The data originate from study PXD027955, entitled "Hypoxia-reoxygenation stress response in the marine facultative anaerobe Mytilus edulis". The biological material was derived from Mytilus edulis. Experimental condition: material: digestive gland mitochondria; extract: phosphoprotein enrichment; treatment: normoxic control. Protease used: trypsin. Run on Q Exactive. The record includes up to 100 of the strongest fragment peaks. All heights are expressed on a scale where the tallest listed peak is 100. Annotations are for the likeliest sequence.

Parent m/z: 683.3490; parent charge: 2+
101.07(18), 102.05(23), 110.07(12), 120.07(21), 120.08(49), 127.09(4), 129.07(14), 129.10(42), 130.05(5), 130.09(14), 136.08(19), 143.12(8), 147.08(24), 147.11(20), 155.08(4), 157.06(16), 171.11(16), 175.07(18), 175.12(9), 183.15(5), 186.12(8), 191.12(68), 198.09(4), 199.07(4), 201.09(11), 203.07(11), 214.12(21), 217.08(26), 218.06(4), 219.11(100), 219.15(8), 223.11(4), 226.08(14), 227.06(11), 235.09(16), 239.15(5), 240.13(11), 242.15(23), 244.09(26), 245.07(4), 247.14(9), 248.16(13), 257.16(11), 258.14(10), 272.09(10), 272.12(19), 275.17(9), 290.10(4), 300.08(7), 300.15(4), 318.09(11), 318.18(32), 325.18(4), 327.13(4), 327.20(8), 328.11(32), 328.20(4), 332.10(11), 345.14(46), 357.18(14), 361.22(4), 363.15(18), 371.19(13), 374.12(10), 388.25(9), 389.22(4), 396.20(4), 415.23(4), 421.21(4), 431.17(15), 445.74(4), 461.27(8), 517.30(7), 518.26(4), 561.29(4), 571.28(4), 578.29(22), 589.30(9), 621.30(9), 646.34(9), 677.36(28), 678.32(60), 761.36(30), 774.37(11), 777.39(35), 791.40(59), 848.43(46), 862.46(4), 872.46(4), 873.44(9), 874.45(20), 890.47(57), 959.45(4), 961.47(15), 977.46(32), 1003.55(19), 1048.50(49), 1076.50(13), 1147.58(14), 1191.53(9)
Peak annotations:
102.05 → immonium E
120.08 → immonium F
129.10 → y(1)-H2O
130.09 → y(1)-NH3
147.11 → y(1)
191.12 → a(2)
219.11 → b(2)
248.16 → y(2)
272.12 → int AEA
300.15 → int VAE
318.18 → b(3)
332.10 → int GC[+57.0215]N
357.18 → int EAVG
361.22 → a(4)
371.19 → int VAEA
389.22 → b(4)
431.17 → int VGC[+57.0215]N
461.27 → y(4)
518.26 → b(5)
571.28 → b(6)-H2O
589.30 → b(6)
621.30 → y(5)
678.32 → y(6)
777.39 → y(7)
848.43 → y(8)
959.45 → y(9)-H2O
977.46 → y(9)
1048.50 → y(10)
1147.58 → y(11)
Matches:
* AFVAEAVGC[+57.0215]NVTK	high, 90%
Mods: carbamidomethylation on C9
Precursor mass error: +5.6 ppm
Bonds covered: 10 of 12
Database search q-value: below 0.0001
Source protein: Malate dehydrogenase, mitochondrial (MEDL_62807, A0A8S3V8Q7)
Organism: Mytilus edulis
Residues the ladder does not order: A1-F2, N10-V11
Further peaks fit a co-eluting peptide: SSDDSLDEELQK (2+, m/z 683.30): b(2) 175.07, y(2) 275.17, b(3) 290.10, y(3) 388.25, y(4) 517.30, y(5) 646.34, y(6) 761.36, y(7) 874.45, y(8) 961.47, y(9) 1076.50, y(10) 1191.53